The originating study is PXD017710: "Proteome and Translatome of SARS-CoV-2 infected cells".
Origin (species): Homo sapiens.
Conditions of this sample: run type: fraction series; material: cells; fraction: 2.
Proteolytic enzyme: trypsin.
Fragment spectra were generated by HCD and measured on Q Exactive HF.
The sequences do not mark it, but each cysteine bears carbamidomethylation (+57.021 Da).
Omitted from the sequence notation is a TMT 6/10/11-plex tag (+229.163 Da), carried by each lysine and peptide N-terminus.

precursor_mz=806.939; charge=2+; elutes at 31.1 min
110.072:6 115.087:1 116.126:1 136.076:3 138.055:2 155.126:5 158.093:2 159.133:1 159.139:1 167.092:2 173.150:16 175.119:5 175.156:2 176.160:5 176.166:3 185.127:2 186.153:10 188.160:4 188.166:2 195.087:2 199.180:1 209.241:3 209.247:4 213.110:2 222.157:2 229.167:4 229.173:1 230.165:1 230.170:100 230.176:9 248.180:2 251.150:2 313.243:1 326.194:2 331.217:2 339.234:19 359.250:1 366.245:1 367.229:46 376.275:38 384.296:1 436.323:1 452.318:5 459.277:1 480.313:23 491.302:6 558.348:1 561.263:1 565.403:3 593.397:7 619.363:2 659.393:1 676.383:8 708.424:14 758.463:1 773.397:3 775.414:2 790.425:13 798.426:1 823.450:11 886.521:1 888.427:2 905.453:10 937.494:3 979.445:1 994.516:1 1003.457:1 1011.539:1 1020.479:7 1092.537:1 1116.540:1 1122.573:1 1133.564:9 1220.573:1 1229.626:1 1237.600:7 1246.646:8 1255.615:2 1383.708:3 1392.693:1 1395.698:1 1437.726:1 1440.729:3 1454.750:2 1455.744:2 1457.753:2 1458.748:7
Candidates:
1. HLLDDNGQDK [99%]
Formula: C63[13C]8H115N17[15N]2O23; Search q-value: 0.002; From protein: Calpastatin (CAST, P20810); Protein positions: 620-629; Taxon: Homo sapiens; Neutral mass: 1611.863 Da; Order taken from the database: none
Assigned peaks: 376.28 -> y1, 491.30 -> y2, 619.36 -> y3, 676.38 -> y4, 790.43 -> y5, 905.45 -> y6, 1020.48 -> y7, 1133.56 -> y8, 1246.65 -> y9, 367.23 -> b1, 480.31 -> b2, 593.40 -> b3, 708.42 -> b4, 823.45 -> b5, 937.49 -> b6, 994.52 -> b7, 1122.57 -> b8, 1237.60 -> b9, 359.25 -> y1-NH3, 773.40 -> y5-NH3, 888.43 -> y6-NH3, 1003.46 -> y7-NH3, 1116.54 -> y8-NH3, 1229.63 -> y9-NH3, 1220.57 -> b9-NH3, 339.23 -> a1, 452.32 -> a2, 565.40 -> a3, 798.43 -> parent-NH3++, 110.07 -> H immonium, 230.17 -> tag ion